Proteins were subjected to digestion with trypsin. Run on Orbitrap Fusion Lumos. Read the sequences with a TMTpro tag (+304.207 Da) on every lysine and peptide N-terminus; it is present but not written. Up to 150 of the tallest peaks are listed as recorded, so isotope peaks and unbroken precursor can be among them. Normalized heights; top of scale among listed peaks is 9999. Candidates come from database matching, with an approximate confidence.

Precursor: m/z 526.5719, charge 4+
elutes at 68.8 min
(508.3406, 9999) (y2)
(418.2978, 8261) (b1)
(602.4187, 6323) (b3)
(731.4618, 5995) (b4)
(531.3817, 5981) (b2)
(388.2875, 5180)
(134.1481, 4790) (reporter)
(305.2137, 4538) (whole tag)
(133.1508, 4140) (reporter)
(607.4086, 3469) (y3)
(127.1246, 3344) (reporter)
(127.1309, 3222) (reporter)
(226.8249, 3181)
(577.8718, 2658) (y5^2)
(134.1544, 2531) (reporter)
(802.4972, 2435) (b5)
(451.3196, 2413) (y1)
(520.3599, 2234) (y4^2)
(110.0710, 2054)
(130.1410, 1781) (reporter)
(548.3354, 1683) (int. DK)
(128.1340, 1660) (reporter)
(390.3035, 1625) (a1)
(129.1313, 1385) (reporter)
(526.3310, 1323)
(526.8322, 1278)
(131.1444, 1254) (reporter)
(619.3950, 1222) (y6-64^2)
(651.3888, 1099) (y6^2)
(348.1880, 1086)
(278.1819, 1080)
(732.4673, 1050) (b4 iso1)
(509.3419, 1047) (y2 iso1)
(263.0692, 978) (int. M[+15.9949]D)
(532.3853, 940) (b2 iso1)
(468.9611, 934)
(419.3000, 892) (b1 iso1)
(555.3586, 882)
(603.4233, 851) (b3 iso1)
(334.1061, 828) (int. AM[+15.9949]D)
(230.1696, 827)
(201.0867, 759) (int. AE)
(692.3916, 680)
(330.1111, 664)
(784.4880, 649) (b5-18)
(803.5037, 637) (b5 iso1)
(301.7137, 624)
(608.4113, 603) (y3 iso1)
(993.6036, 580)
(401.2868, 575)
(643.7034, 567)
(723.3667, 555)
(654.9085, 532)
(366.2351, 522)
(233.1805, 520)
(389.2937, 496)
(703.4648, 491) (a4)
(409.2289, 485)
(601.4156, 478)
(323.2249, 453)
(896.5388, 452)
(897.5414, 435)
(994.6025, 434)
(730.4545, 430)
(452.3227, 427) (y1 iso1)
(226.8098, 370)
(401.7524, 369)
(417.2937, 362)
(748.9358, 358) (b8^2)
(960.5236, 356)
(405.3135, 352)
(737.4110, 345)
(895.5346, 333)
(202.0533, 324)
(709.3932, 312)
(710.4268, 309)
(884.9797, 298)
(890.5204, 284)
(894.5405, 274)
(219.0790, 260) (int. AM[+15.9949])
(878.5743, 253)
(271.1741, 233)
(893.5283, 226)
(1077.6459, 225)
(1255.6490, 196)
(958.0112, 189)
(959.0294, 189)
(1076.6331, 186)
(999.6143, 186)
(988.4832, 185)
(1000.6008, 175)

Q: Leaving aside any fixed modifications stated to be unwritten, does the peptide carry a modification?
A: Yes, as follows: oxidation on M6.

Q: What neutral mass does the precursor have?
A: 2102.258 Da, calculated as (m/z − 1.00728) × 4.

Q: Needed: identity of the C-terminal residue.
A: Lysine (K).

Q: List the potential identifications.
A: LIAEAM[+15.9949]DKVGK [99%]